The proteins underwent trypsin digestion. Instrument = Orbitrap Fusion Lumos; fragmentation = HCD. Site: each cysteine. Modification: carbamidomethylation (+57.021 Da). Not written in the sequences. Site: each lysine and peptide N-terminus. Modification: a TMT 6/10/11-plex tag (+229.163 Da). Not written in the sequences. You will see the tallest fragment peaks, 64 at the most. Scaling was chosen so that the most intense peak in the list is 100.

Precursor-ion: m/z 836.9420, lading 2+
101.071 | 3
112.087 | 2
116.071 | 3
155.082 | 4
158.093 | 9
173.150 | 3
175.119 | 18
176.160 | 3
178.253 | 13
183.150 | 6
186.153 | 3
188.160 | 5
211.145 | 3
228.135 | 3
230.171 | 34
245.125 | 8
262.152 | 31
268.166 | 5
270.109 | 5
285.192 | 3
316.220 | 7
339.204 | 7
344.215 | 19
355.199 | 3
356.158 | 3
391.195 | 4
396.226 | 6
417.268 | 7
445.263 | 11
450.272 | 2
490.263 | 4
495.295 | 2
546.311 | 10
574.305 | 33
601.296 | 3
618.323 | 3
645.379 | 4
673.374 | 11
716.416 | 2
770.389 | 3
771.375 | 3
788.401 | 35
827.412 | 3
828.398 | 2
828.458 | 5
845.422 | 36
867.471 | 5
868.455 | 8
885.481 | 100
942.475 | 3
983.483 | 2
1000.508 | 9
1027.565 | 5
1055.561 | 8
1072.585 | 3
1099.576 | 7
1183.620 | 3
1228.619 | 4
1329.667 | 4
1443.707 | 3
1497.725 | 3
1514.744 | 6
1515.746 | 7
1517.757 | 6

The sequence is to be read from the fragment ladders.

Charge 2+ and m/z 836.9420 put the neutral mass of the precursor at 1671.869 Da.

y fragments, read from the C-terminus, starting with one water and one proton (19.018):
y1 175.119: +156.101 = R
y2 262.152: +87.033 = S
y3 391.195: +129.043 = E
y4 490.263: +99.068 = V
y5 618.323: +128.060 = Q
y7 828.458: +210.135 = a gap consistent with L/I + P
y8 885.481: +57.023 = G
y9 1000.508: +115.027 = D
y10 1099.576: +99.068 = V
y11 1228.619: +129.043 = E
y12 1329.667: +101.048 = T
Taking the last y ion from MH+ leaves 343.21 = N with the terminal +229.16

b series read N-terminus first; origin at a proton (1.007):
b1 344.215: +343.208 = N with the terminal +229.16
b2 445.263: +101.048 = T
b3 574.305: +129.042 = E
b4 673.374: +99.069 = V
b5 788.401: +115.027 = D
b6 845.422: +57.021 = G
b7 942.475: +97.053 = P
b8 1055.561: +113.086 = L/I
b9 1183.620: +128.059 = Q

With a calculated mass of 1671.863 Da, NTEVDGPLQVESR is the matched peptide. These steps cannot tell L from I.

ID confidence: confident, 99%
Peaks accounted for:
immonium Q: 101.071
immonium R-NH3: 112.087
internal GP: 155.082
y1-NH3: 158.093
y1: 175.119
internal PL-CO: 183.150
internal PL: 211.145
internal QV: 228.135
cleaved tag: 230.171
y2-NH3: 245.125
y2: 262.152
internal GPL: 268.166
internal DGP: 270.109
a1: 316.220
internal PLQ: 339.204
b1: 344.215
y3: 391.195
internal GPLQ: 396.226
a2: 417.268
b2: 445.263
y4: 490.263
a3: 546.311
b3: 574.305
y5-NH3: 601.296
y5: 618.323
a4: 645.379
b4: 673.374
b5-H2O: 770.389
b5-NH3: 771.375
b5: 788.401
b6-H2O: 827.412
b6-NH3: 828.398
y7: 828.458
b6: 845.422
y8-H2O: 867.471
y8-NH3: 868.455
y8: 885.481
b7: 942.475
y9-NH3: 983.483
y9: 1000.508
a8: 1027.565
b8: 1055.561
y10: 1099.576
b9: 1183.620
y11: 1228.619
y12: 1329.667